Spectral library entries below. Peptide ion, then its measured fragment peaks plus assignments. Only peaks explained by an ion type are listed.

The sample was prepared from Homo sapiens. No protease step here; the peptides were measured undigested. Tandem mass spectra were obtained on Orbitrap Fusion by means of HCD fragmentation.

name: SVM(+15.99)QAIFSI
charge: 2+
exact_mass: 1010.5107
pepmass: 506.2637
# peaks
MZ:84.0443, y:5, ion:Imm-Q-NH3
MZ:86.0963, y:100, ion:Imm-L/I
MZ:120.0807, y:44, ion:Imm-F
MZ:132.1019, y:40, ion:y1
MZ:159.1129, y:9, ion:a2
MZ:187.1079, y:4, ion:b2
MZ:201.1235, y:5, ion:y2-H2O
MZ:207.1131, y:6, ion:int FS-CO
MZ:219.1342, y:33, ion:y2
MZ:235.1085, y:11, ion:int FS
MZ:276.1017, y:12, ion:int M(+15.99)Q
MZ:334.1434, y:5, ion:b3
MZ:347.1389, y:8, ion:int M(+15.99)QA
MZ:366.2027, y:19, ion:y3
MZ:497.2579, y:5, ion:precursor-H2O++
MZ:515.2289, y:6, ion:b5-H2O
MZ:533.2395, y:15, ion:b5
MZ:628.3134, y:6, ion:b6-H2O
MZ:646.3233, y:20, ion:b6
MZ:793.3908, y:12, ion:b7
MZ:862.4123, y:6, ion:b8-H2O
MZ:880.4222, y:6, ion:b8
Posterior probability: 99%

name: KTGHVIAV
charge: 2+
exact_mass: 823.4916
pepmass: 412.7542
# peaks
MZ:72.0806, y:100, ion:Imm-V
MZ:84.0806, y:65, ion:Imm-K-NH3
MZ:86.0963, y:97, ion:Imm-L/I
MZ:110.0712, y:34, ion:Imm-H
MZ:118.0861, y:45, ion:y1
MZ:157.1335, y:5, ion:int IA-CO
MZ:167.0927, y:8, ion:int GH-CO
MZ:171.1125, y:3, ion:y2-H2O
MZ:185.1285, y:10, ion:int IA
MZ:189.1234, y:57, ion:y2
MZ:195.0877, y:26, ion:int GH
MZ:209.1398, y:7, ion:int HV-CO
MZ:212.6190, y:7, ion:b4++
MZ:237.1348, y:7, ion:int HV
MZ:253.6394, y:3, ion:b5-NH3++
MZ:262.1530, y:9, ion:b5++
MZ:278.1247, y:5, ion:int TGH-H2O
MZ:294.1561, y:13, ion:int GHV
MZ:296.1355, y:33, ion:int TGH
MZ:302.2078, y:4, ion:y3
MZ:310.1823, y:3, ion:b6-NH3++
MZ:318.6952, y:23, ion:b6++
MZ:345.6995, y:3, ion:b7-NH3++
MZ:354.2136, y:55, ion:b7++
MZ:395.2037, y:12, ion:int TGHV
MZ:396.2352, y:4, ion:a4
MZ:403.7482, y:11, ion:precursor-H2O++
MZ:404.2433, y:13, ion:precursor-NH3++
MZ:406.2204, y:9, ion:b4-H2O
MZ:407.2040, y:12, ion:b4-NH3
MZ:424.2304, y:63, ion:b4
MZ:495.3041, y:15, ion:a5
MZ:505.2887, y:6, ion:b5-H2O
MZ:506.2735, y:9, ion:b5-NH3
MZ:523.2988, y:58, ion:b5
MZ:608.3880, y:9, ion:a6
MZ:618.3721, y:5, ion:b6-H2O
MZ:619.3578, y:3, ion:b6-NH3
MZ:636.3822, y:40, ion:b6
MZ:696.4031, y:6, ion:y7
MZ:707.4189, y:16, ion:b7
Posterior probability: 99%